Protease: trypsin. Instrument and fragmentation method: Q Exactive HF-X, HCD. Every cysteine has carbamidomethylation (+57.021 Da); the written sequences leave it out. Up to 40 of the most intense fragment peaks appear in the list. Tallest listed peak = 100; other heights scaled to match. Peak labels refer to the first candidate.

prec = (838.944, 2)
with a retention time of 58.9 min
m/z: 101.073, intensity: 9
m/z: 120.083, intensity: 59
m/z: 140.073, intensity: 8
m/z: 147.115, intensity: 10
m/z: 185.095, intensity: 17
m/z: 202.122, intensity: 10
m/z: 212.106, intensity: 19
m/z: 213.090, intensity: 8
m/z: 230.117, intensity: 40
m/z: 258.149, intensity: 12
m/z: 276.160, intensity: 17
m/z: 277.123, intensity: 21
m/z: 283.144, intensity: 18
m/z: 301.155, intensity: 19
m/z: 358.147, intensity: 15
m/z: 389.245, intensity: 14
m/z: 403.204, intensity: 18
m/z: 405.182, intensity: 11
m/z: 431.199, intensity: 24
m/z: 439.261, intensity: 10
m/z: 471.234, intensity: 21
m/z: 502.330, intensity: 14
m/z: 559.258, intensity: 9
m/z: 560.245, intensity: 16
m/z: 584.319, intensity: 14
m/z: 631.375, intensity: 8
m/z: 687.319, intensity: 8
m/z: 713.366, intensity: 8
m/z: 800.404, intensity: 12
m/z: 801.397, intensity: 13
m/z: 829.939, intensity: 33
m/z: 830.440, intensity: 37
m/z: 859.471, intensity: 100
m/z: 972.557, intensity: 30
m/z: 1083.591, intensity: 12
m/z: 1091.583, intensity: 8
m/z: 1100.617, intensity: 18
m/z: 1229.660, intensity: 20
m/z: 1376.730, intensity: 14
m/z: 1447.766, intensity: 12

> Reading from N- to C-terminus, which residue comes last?
It is lysine (K).

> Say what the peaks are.
y1 147.115
y2 276.160
y3 389.245
y4 502.330
y5 631.375
y7 859.471
y8 972.557
y9 1100.617
y10 1229.660
y11 1376.730
y12 1447.766
b2 230.117
b3 301.155
y2-H2O 258.149
y9-NH3 1083.591
b2-H2O 212.106
b2-NH3 213.090
b3-H2O 283.144
b4-NH3 431.199
b5-H2O 559.258
b5-NH3 560.245
b6-H2O 687.319
b7-H2O 800.404
a1 101.073
a2 202.122
p-H2O++ 829.939
FE internal 277.123
PME internal 358.147
FEQ internal 405.182
LPME internal 471.234
PMELI internal 584.319
PMELIE internal 713.366
immonium F 120.083
p-H2O++ iso1 830.440

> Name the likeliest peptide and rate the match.
QTAFEQLPMELIEK (secure)

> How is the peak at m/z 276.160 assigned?
m/z 276.160 is labelled y2, which refers to the last 2 residues (EK), charge 1+.